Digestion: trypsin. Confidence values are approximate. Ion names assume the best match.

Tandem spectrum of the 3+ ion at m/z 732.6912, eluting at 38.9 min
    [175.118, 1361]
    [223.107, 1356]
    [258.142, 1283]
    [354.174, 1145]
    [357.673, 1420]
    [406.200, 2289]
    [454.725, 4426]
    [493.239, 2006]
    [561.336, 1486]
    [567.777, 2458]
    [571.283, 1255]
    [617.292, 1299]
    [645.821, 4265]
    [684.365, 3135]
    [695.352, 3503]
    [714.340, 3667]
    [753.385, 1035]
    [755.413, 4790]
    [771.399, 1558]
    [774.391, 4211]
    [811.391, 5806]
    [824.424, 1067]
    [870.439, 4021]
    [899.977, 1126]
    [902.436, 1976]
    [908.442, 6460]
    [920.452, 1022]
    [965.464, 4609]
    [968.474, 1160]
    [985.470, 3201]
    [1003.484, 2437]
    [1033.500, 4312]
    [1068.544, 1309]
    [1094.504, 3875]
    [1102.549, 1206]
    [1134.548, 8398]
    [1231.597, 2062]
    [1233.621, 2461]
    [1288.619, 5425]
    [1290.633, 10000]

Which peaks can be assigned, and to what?
y1 175.118
y5 617.292
y6 714.340
y6++ 357.673
y7 811.391
y7++ 406.200
y8 908.442
y8++ 454.725
y9 965.464
y10 1094.504
b5 571.283
b6 684.365
b7 771.399
b8 902.436
b9 1003.484
b10 1102.549
b11 1231.597
b12 1288.619
b7-H2O 753.385
b9-H2O 985.470
b9-H2O++ 493.239

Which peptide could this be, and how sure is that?
RGEEVISMTVEGPPPPEESR
Conf.: firm

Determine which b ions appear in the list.
b5, b6, b7, b8, b9, b10, b11 and b12.

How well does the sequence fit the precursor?
Referenced to the computed m/z of 732.6916, the error is -0.5 ppm.